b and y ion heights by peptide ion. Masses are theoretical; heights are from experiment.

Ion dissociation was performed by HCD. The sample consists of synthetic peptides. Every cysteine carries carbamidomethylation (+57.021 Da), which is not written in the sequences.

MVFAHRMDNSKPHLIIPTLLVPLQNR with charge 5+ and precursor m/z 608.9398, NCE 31
(175.119, 37) y1
(231.116, 42) b2
(289.162, 14) y2
(314.182, 403) y5^2
(363.716, 35) y6^2
(378.185, 11) b3
(417.220, 99) y3
(494.728, 11) b8^2
(530.305, 102) y4
(555.610, 8) b14^3
(586.281, 8) b5
(593.305, 36) b15^3
(627.357, 1000) y5
(630.999, 161) b16^3
(663.350, 33) b17^3
(697.033, 131) b18^3
(726.426, 70) y6
(734.727, 55) b19^3
(742.382, 10) b6
(772.422, 16) b20^3
(832.911, 12) b14^2
(889.453, 50) b15^2
(945.995, 140) b16^2
(988.449, 14) b8
(1045.045, 86) b18^2
(1101.587, 94) b19^2
(1158.129, 17) b20^2
(1317.619, 7) b11

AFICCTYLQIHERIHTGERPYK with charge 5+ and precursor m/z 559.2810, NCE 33
(147.113, 1000) y1
(219.113, 707) b2
(310.176, 518) y2
(332.197, 112) b3
(407.229, 236) y3
(508.267, 255) y12^3
(545.962, 114) y13^3
(588.648, 178) y14^3
(626.343, 510) y15^3
(680.697, 385) y16^3
(692.373, 139) y5
(693.368, 288) y11^2
(714.380, 417) y17^3
(761.897, 703) y12^2
(767.723, 387) y18^3
(818.439, 552) y13^2
(821.067, 162) y19^3
(850.442, 135) y7
(882.469, 377) y14^2
(939.011, 207) y15^2
(1020.542, 222) y16^2

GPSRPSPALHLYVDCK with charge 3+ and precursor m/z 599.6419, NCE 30
(147.113, 452) y1
(155.081, 43) b2
(307.143, 1000) y2
(375.698, 58) b8^2
(422.170, 60) y3
(432.240, 67) b9^2
(467.726, 285) y7^2
(500.770, 788) b10^2
(557.312, 599) b11^2
(582.299, 79) b6
(608.313, 67) y10^2
(638.844, 242) b12^2
(684.302, 406) y5
(688.378, 91) b13^2
(745.891, 831) b14^2
(750.389, 245) b8
(797.386, 415) y6
(863.473, 660) b9
(934.445, 66) y7
(1000.532, 74) b10

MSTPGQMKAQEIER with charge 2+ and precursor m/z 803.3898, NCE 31
(175.119, 65) y1
(219.080, 15) b2
(304.162, 32) y2
(417.246, 52) y3
(546.288, 31) y4
(566.793, 18) y9^2
(595.303, 70) y10^2
(643.830, 1000) y11^2
(674.347, 60) y5
(694.354, 174) y12^2
(737.870, 44) y13^2
(745.384, 208) y6
(873.479, 158) y7
(1004.519, 173) y8
(1132.578, 58) y9
(1189.599, 75) y10
(1286.652, 229) y11

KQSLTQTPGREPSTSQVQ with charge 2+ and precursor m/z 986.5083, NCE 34
(147.076, 435) y1
(246.145, 289) y2
(257.161, 272) b2
(344.193, 197) b3
(457.277, 130) b4
(558.325, 102) b5
(686.383, 116) b6
(746.368, 189) y7
(787.431, 227) b7
(799.910, 169) b15^2
(858.432, 72) y16^2
(863.940, 338) b16^2
(913.474, 245) b17^2
(1185.586, 1000) y11
(1226.649, 106) b11
(1286.634, 192) y12
(1414.692, 131) y13
(1515.740, 140) y14

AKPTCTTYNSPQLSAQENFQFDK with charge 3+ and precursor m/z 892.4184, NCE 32
(147.113, 240) y1
(200.139, 458) b2
(262.140, 408) y2
(297.192, 23) b3
(398.240, 74) b4
(409.208, 658) y3
(519.240, 288) b9^2
(528.243, 43) y8^2
(537.267, 482) y4
(558.270, 58) b5
(562.756, 108) b10^2
(607.278, 24) y10^2
(611.282, 121) b11^2
(659.318, 88) b6
(675.311, 104) b12^2
(684.335, 308) y5
(731.853, 59) b13^2
(760.366, 126) b7
(776.376, 200) y13^2
(798.378, 443) y6
(923.429, 138) b8
(927.421, 511) y7
(1037.472, 291) b9
(1055.479, 402) y8
(1124.504, 552) b10
(1126.516, 559) y9
(1213.548, 1000) y10
(1221.557, 29) b11
(1326.632, 393) y11
(1349.615, 151) b12
(1454.691, 62) y12
(1462.699, 35) b13
(1551.744, 101) y13

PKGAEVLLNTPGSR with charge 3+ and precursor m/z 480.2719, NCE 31
(175.119, 129) y1
(208.616, 148) y4^2
(226.155, 127) b2
(259.140, 44) y5^2
(283.176, 22) b3
(291.666, 24) b6^2
(319.172, 93) y3
(348.208, 49) b7^2
(354.214, 39) b4
(416.225, 1000) y4
(483.256, 81) b5
(512.295, 61) b10^2
(517.273, 278) y5
(582.325, 327) b6
(607.330, 42) y12^2
(631.316, 596) y6
(695.409, 505) b7
(744.400, 200) y7
(808.493, 129) b8
(922.536, 63) b9

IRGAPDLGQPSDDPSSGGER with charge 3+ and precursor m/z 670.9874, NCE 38
(175.119, 76) y1
(181.095, 11) y3^2
(248.156, 16) b5^2
(270.192, 28) b2
(304.162, 7) y2
(305.669, 28) b6^2
(327.214, 12) b3
(345.164, 33) y7^2
(361.183, 14) y3
(362.211, 33) b7^2
(390.722, 35) b8^2
(398.251, 96) b4
(402.678, 3) y8^2
(418.204, 47) y4
(454.751, 5) b9^2
(495.304, 5) b5
(505.237, 65) y5
(552.234, 89) y11^2
(592.269, 79) y6
(610.331, 759) b6
(689.321, 1000) y7
(723.415, 130) b7
(780.436, 205) b8
(804.348, 96) y8
(908.495, 207) b9
(919.375, 69) y9
(1006.407, 111) y10
(1103.460, 201) y11
(1207.607, 3) b12
(1322.634, 9) b13

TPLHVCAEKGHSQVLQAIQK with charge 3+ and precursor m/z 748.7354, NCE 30
(147.113, 589) y1
(199.108, 267) b2
(275.171, 639) y2
(294.179, 245) y5^2
(449.251, 431) b4
(459.293, 303) y4
(548.319, 208) b5
(576.330, 274) y10^2
(587.351, 216) y5
(615.806, 574) b11^2
(723.351, 185) b13^2
(772.886, 380) b14^2
(799.504, 285) y7
(829.428, 503) b15^2
(848.944, 1000) y15^2
(893.457, 312) b16^2
(898.478, 686) y16^2
(928.975, 979) b17^2
(967.007, 943) y17^2
(985.517, 416) b18^2
(1014.594, 576) y9
(1023.549, 386) y18^2

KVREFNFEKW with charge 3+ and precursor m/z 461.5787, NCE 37
(205.097, 1000) y1
(228.171, 100) b2
(257.161, 42) b4^2
(305.155, 37) y4^2
(330.695, 100) b5^2
(333.192, 867) y2
(384.272, 132) b3
(387.716, 148) b6^2
(461.251, 165) b7^2
(462.235, 317) y3
(513.314, 162) b4
(525.772, 96) b8^2
(578.283, 47) y8^2
(589.819, 53) b9^2
(609.303, 163) y4
(627.817, 137) y9^2
(660.383, 331) b5
(723.346, 63) y5
(774.426, 641) b6
(921.494, 199) b7
(1050.537, 668) b8

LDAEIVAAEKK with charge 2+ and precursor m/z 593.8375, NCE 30
(147.113, 145) y1
(229.118, 798) b2
(275.208, 268) y2
(300.155, 317) b3
(379.742, 59) y7^2
(404.250, 102) y3
(429.198, 619) b4
(444.263, 32) y8^2
(475.287, 194) y4
(479.782, 439) y9^2
(537.295, 330) y10^2
(542.282, 150) b5
(546.325, 647) y5
(641.350, 30) b6
(645.393, 1000) y6
(758.477, 811) y7
(887.520, 396) y8
(958.557, 738) y9
(1073.584, 370) y10

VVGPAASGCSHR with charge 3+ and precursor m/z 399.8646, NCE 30
(175.119, 185) y1
(199.144, 236) b2
(200.109, 5) y3^2
(256.166, 32) b3
(280.124, 21) y4^2
(308.635, 39) y5^2
(312.178, 67) y2
(352.151, 121) y6^2
(387.669, 119) y7^2
(399.210, 119) y3
(423.188, 123) y8^2
(424.255, 6) b5
(471.714, 347) y9^2
(500.225, 353) y10^2
(549.759, 31) y11^2
(559.241, 88) y4
(616.262, 448) y5
(703.294, 1000) y6
(774.331, 702) y7
(845.368, 556) y8
(942.421, 23) y9
(999.443, 7) y10